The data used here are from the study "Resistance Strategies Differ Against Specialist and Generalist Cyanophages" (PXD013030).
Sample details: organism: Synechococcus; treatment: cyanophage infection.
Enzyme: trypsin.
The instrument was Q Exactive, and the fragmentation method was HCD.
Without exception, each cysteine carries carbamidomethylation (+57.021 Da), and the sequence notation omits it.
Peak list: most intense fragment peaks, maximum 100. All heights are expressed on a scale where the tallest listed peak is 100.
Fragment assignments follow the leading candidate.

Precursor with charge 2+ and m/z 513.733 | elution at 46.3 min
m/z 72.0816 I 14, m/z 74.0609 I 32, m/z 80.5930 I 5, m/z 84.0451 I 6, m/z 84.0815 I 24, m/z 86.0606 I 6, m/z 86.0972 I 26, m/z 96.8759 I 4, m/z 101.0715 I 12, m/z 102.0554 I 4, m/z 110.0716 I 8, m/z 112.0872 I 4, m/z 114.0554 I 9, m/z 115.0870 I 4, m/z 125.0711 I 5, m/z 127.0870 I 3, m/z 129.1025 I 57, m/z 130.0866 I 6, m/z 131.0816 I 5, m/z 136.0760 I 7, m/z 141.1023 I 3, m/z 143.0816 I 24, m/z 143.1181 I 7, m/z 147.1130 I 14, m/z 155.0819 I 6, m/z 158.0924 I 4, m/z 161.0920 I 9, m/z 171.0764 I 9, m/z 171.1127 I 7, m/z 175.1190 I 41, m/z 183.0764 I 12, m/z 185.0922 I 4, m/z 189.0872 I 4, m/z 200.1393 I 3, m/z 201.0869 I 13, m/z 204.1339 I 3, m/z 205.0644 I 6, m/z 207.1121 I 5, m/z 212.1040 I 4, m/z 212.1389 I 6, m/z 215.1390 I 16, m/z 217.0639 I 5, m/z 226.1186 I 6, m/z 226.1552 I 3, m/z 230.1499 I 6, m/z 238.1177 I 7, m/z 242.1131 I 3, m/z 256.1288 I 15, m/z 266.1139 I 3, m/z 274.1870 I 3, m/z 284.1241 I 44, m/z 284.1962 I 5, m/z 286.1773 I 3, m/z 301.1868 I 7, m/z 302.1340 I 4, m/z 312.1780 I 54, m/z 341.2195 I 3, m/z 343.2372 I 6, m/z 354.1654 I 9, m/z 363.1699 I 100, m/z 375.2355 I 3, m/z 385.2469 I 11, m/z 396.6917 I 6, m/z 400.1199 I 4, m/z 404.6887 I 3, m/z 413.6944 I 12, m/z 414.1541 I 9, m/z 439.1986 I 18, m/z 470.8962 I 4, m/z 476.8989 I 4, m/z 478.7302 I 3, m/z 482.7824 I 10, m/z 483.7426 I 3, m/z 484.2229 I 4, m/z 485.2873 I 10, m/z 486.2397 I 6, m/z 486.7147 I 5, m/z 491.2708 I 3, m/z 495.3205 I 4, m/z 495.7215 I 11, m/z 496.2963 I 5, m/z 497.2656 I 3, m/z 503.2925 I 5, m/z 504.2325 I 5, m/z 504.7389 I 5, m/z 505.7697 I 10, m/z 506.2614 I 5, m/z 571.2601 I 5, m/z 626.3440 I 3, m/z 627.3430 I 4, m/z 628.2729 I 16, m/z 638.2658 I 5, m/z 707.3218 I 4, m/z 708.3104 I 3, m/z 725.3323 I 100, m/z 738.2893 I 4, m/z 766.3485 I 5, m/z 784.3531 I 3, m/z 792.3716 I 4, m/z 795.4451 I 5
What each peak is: immonium T = 74.06, a1 = 86.06, immonium H = 110.07, immonium R-NH3 = 112.09, b1 = 114.06, internal PG-CO = 127.09, internal PG = 155.08, y1-NH3 = 158.09, internal ST-CO = 161.09, internal ST-H2O = 171.08, y1 = 175.12, b2-H2O = 183.08, internal ST = 189.09, b2 = 201.09, internal TPG-H2O = 238.12, internal PGS = 242.11, internal TPG = 256.13, b3-H2O = 284.12, b3 = 302.13, y2 = 312.18, y7-H2O++ = 354.17, y7++ = 363.17, y8-H2O++ = 404.69, y8++ = 413.69, y4 = 484.22, y5 = 571.26, y6 = 628.27, y7-H2O = 707.32, y7-NH3 = 708.31, y7 = 725.33
ID: [+42.0106]-ASTPGSGDHR (confidence 99%)
Formula: C40H63N15O17
Intensity explained: 51%
Bond coverage: 8 of 9
Neutral mass: 1025.451 Da
Order taken from the database: G7-D8